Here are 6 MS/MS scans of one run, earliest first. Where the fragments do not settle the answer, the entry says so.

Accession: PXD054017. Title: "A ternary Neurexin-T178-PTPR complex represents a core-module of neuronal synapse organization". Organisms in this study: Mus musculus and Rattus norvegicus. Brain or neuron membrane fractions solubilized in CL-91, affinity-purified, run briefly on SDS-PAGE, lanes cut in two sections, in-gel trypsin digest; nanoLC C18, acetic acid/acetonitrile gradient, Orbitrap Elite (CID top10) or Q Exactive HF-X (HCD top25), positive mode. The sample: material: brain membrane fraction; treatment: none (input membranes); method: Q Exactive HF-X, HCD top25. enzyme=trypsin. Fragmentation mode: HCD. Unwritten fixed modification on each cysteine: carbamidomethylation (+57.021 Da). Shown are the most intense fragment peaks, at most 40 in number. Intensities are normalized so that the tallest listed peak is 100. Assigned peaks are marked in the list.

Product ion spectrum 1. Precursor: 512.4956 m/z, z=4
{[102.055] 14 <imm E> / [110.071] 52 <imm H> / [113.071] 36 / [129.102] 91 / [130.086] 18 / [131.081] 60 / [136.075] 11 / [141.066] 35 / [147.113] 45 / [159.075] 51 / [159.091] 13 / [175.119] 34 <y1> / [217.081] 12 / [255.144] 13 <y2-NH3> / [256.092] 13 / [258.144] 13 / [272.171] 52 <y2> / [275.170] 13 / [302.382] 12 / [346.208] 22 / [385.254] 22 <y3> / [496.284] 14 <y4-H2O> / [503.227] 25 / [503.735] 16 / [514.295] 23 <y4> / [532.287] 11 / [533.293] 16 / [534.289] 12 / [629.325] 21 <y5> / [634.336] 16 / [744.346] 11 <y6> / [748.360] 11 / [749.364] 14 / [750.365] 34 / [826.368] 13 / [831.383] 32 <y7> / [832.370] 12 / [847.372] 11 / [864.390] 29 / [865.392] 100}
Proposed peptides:
- KQGGGDHQIHSASDDEIPR (0.90)
Precursor error: +0.9 ppm | Bond coverage: 7 of 18 | Order not shown by the fragments: K1-A12

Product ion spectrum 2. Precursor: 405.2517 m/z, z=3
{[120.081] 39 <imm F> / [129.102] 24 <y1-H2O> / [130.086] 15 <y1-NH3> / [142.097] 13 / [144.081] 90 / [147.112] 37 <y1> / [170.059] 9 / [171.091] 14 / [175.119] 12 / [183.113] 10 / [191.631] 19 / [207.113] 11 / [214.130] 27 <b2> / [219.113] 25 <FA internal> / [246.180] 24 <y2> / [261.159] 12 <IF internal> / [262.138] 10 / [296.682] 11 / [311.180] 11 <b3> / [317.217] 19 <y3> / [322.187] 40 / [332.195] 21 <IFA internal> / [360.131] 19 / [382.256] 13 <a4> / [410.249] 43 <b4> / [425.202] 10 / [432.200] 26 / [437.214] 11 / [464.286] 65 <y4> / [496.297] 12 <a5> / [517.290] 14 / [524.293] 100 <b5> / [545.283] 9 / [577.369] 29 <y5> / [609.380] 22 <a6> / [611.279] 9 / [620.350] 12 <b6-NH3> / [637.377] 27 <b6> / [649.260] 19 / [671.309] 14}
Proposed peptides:
- RGPVNIIFAVK (0.99)
Precursor error: -0.8 ppm | Bond coverage: 9 of 10 | Order not shown by the fragments: R1-G2
Another precursor seems to contribute: RMGSISFDFR (3+, m/z 405.87): y1 175.12, y2 322.19, b4 432.20, y3 437.21, b5 545.28, y5 671.31

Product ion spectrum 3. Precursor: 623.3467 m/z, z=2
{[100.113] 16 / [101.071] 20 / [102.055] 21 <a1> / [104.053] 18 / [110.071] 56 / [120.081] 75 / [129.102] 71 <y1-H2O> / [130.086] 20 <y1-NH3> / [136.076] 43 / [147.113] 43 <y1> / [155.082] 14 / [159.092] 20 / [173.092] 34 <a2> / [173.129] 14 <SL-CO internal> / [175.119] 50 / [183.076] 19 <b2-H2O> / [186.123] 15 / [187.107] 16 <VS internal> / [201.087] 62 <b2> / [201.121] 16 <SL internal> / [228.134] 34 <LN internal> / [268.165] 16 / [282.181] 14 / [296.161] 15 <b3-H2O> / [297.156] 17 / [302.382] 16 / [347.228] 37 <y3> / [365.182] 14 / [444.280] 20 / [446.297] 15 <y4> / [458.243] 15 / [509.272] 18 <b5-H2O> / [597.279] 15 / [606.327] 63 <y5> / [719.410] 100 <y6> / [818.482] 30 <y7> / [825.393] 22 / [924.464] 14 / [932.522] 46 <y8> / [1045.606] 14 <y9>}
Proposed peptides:
- EALNVICVSLK (0.99)
Precursor error: -0.8 ppm | Bond coverage: 8 of 10 | Order not shown by the fragments: E1-A2, S9-L10

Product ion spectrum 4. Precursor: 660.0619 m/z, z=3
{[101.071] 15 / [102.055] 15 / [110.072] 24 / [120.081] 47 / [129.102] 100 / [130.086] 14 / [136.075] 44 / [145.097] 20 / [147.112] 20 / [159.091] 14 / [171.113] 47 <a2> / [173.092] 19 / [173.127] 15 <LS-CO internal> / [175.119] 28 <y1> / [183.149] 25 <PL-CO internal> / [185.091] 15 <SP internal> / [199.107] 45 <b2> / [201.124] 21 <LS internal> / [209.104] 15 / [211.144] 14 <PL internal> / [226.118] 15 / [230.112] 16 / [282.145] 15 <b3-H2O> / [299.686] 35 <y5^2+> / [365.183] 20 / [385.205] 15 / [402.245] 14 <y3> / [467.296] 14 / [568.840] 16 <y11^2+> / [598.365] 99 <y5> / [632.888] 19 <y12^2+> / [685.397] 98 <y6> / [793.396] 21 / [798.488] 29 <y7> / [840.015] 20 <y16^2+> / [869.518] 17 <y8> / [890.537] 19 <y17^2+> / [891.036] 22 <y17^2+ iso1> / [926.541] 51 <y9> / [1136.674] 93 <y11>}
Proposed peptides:
- TPTTLSIKPLGAISPVLNR (0.99)
Precursor error: +0.8 ppm | Bond coverage: 11 of 18 | Order not shown by the fragments: T1-P2, T4-I7, P9-L10, P15-V16, L17-N18

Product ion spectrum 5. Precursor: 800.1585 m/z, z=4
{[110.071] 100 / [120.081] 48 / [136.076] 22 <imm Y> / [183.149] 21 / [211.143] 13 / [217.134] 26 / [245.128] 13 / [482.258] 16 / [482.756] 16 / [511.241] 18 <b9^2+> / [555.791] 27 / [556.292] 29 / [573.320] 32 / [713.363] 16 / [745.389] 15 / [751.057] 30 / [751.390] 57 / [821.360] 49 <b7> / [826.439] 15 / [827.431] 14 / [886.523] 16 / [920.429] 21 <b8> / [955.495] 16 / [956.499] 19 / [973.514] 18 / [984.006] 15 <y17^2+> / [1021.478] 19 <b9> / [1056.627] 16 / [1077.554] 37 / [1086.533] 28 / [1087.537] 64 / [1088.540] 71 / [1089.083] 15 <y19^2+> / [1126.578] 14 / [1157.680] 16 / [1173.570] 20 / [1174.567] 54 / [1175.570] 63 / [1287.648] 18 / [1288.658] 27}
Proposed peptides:
- SRPAMYDVTPIAYEDYSPDDKPLVTLIK (0.60)

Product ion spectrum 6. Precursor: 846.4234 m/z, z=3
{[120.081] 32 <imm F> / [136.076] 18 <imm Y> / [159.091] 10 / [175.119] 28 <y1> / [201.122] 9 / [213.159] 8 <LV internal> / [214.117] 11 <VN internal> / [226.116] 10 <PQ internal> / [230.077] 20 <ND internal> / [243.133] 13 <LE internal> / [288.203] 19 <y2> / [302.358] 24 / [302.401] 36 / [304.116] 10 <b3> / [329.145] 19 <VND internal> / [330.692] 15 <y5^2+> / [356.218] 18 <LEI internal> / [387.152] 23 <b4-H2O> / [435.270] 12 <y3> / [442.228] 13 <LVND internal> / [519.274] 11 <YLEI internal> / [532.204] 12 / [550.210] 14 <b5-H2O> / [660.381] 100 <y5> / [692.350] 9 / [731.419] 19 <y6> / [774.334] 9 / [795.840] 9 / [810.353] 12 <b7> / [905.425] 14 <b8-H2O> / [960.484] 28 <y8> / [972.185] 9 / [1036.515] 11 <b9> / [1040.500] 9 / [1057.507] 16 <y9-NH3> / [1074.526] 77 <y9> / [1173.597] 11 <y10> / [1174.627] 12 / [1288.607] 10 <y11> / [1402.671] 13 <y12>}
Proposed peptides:
- SDTTYLEILVNDVNDNAPQFLR (0.99)
Precursor error: +1.5 ppm | Bond coverage: 13 of 21 | Order not shown by the fragments: S1-T3, T4-E7, D15-N16, P18-Q19